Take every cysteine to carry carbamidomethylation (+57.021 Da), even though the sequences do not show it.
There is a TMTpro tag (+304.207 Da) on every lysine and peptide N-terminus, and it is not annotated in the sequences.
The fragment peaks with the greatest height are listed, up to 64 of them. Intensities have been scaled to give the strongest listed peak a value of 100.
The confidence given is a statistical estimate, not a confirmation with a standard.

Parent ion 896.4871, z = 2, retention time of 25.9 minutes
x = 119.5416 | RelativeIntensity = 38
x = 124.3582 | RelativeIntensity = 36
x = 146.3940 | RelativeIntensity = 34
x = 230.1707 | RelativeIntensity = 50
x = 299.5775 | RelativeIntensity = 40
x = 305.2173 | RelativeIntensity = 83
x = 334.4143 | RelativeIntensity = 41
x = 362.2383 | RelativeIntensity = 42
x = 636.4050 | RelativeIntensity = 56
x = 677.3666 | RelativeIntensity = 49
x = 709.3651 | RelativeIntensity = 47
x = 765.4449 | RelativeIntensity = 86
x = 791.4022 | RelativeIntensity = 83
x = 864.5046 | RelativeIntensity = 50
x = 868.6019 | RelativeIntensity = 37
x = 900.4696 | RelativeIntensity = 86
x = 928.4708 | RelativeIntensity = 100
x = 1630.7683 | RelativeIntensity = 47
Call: GWENHVEGQK
Assignment confidence: confident, 99%
PTMs: only the fixed ones
Chemical formula: C67[13C]14H124N18[15N]4O23
Cleavages seen: 6 of 9
Source protein: Cytoplasmic dynein 1 heavy chain 1 (Dync1h1, Q9JHU4)
Location: 670-679
Measured neutral mass: 1790.960 Da
Stretches of unproven order: W2-E3, G8-K10
Ions assigned: 928.4708 b5; 765.4449 y4; 900.4696 a5; 791.4022 b4; 305.2173 tag ion; 636.4050 y3; 864.5046 y5; 677.3666 b3; 362.2383 b1

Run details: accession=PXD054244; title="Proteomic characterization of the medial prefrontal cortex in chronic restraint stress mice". This one is from Mus musculus. Conditions of this sample: material: medial prefrontal cortex. Protein cleavage by trypsin. Acquired on Orbitrap Fusion Lumos.